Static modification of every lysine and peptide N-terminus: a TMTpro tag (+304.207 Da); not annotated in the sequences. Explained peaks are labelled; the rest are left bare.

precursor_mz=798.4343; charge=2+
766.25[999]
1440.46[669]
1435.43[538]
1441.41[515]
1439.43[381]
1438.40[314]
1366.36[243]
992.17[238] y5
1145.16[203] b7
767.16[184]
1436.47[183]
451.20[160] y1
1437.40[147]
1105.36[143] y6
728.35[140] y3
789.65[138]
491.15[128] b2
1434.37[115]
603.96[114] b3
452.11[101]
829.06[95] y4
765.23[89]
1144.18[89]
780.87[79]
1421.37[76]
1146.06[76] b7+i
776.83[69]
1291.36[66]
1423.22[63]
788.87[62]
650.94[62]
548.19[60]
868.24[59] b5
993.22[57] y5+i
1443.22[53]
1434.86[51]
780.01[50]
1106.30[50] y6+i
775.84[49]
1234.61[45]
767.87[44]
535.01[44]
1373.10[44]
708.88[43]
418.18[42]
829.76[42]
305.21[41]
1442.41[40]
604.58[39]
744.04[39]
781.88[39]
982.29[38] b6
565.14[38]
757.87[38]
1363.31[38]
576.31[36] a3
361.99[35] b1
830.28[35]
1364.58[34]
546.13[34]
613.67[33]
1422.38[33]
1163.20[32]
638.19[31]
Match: GELYTNM[Dioxidation]K
Confidence: 0.90
Other candidates: nothing close
Modifications: dioxidation on M7 | Molecular formula: C57[13C]14H116N12[15N]4O22S | Theoretical neutral mass: 1594.8522 Da | Precursor neutral mass: 1594.854 Da

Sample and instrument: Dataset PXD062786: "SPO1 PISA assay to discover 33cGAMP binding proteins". Material from Bacillus phage SPO1 was analysed. Sample details: material: phage-infected cell lysate; extract: soluble protein after heat treatment (PISA); multiplexed conditions: buffer control, 3′3′-cGAMP 200 µM, 3′3′-cGG 200 µM; heat gradient 48–58 °C. The digest was prepared with trypsin. Which instrument and fragmentation? Orbitrap Eclipse and CID. Low-resolution MS/MS; allow 0.5 m/z on fragment masses.